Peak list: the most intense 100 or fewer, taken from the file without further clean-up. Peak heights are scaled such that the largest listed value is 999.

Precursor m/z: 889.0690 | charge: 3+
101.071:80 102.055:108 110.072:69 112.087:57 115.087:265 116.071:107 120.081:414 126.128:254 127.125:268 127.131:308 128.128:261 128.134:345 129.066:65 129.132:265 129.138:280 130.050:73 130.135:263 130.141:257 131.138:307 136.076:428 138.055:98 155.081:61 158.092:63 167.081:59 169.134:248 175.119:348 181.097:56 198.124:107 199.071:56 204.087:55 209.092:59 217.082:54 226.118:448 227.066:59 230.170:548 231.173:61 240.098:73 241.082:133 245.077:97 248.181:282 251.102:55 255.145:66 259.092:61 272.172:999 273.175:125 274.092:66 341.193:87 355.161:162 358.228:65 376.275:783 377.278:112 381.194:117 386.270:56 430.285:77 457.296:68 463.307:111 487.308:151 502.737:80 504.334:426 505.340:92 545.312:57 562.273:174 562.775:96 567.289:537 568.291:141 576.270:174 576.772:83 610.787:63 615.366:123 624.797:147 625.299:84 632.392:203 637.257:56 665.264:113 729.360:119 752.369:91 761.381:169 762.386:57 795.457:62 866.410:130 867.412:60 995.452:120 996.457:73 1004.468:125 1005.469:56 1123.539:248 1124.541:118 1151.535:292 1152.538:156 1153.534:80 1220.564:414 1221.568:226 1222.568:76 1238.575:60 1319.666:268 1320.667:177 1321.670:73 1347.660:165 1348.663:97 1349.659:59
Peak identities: immonium Q = 101.071; immonium E = 102.055; immonium R-NH3 = 112.087; immonium F = 120.081; reporter = 126.128; reporter = 127.125; reporter = 127.131; reporter = 128.128; reporter = 128.134; reporter = 129.132; reporter = 129.138; reporter = 130.135; reporter = 130.141; reporter = 131.138; y_1-NH3 = 158.092; y_1 = 175.119; int PQ-CO = 198.124; int ED-CO = 217.082; int PQ = 226.118; int ED-H2O = 227.066; cleaved tag = 230.170; cleaved tag iso1 = 231.173; int ED = 245.077; y_2-NH3 = 255.145; y_2 = 272.172; y_2 iso1 = 273.175; y_3-H3PO4 = 341.193; int PQE = 355.161; b_4++ = 381.194; b_1 = 386.270; b_7++ = 502.737; y_5-H3PO4 = 567.289; y_5-H3PO4 iso1 = 568.291; b_8++ = 576.270; b_8++ iso1 = 576.772; y_11-H3PO4++ = 610.787; b_9++ = 624.797; b_9++ iso1 = 625.299; y_5 = 665.264; y_7-H3PO4 = 752.369; b_4 = 761.381; b_4 iso1 = 762.386; y_8-H3PO4 = 866.410; y_8-H3PO4 iso1 = 867.412; y_9-H3PO4 = 995.452; y_9-H3PO4 iso1 = 996.457; b_7 = 1004.468; b_7 iso1 = 1005.469; a_8 = 1123.539; a_8 iso1 = 1124.541; b_8 = 1151.535; b_8 iso1 = 1152.538; b_8 iso2 = 1153.534; y_11-H3PO4 = 1220.564; y_11-H3PO4 iso1 = 1221.568; y_11-H3PO4 iso2 = 1222.568; a_10 = 1319.666; a_10 iso1 = 1320.667; a_10 iso2 = 1321.670; b_10 = 1347.660; b_10 iso1 = 1348.663; b_10 iso2 = 1349.659
Interpretation: (tmt)-RMEDEGGFPVPQENGQPES(ph)PR
Estimated confidence: confident
Modifications: a TMT 6/10/11-plex tag on the N-terminus and phosphorylation on S19; Chemical formula: C106[13C]4H171N31[15N]O41PS; Calculated mass: 2664.1842 Da; Mass error: +0.4 ppm; Bond coverage: 9 of 20; Organism: Homo sapiens; Order not fixed by the main ion series: M2-D4, E5-G7, P11-Q16, P17-S19

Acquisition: The analysed material came from Homo sapiens. Spectra from Q Exactive.